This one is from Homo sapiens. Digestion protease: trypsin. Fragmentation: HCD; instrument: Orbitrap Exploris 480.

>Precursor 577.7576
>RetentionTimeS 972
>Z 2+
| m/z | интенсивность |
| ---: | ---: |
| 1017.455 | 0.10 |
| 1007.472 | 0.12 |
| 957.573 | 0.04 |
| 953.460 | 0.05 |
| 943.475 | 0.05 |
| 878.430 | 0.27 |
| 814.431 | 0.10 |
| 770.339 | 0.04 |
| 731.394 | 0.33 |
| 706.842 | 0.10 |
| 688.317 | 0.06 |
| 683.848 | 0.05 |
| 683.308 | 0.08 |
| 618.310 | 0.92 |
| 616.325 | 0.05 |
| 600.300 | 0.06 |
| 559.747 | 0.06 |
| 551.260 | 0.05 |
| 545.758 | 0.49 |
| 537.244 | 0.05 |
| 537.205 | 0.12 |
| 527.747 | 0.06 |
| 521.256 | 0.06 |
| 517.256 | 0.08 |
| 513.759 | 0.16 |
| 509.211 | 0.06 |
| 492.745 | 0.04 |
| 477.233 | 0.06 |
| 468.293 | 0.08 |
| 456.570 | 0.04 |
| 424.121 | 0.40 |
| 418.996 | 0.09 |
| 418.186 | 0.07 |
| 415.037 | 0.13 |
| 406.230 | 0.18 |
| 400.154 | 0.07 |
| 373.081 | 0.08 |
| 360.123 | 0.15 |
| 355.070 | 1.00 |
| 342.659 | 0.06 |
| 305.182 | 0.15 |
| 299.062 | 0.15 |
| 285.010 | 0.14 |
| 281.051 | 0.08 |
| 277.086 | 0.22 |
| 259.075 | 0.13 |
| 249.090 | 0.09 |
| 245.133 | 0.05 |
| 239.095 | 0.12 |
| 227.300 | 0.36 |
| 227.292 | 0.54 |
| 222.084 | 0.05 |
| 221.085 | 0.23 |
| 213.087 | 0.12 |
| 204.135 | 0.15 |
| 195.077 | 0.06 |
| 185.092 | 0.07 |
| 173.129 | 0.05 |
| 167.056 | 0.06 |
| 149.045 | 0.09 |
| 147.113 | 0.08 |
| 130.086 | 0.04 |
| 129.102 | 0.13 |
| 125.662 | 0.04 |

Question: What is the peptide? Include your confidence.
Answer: M(ox)EM(ox)LPDTTGK
Probability correct: 99%
Competing matches: nothing close

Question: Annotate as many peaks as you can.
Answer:
- 147.113: y1
- 204.135: y2
- 305.182: y3
- 406.230: y4
- 521.256: y5
- 618.310: y6
- 731.394: y7
- 878.430: y8
- 1007.472: y9
- 277.086: b2
- 424.121: b3
- 537.205: b4
- 129.102: y1-H2O
- 130.086: y1-NH3
- 600.300: y6-H2O
- 814.431: y8-CH4SO
- 943.475: y9-CH4SO
- 213.087: b2-CH4SO
- 259.075: b2-H2O
- 360.123: b3-CH4SO
- 249.090: a2
- 509.211: a4
- 545.758: prec-CH4SO²⁺

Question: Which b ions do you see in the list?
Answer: b2, b3 and b4.

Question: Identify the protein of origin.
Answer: Synaptopodin-2 (SYNPO2, Q9UMS6), residues 481 to 490.

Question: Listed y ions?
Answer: y1, y2, y3, y4, y5, y6, y7, y8 and y9.

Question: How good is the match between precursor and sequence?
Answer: m/z (calc) = 577.7570; error = +1.0 ppm.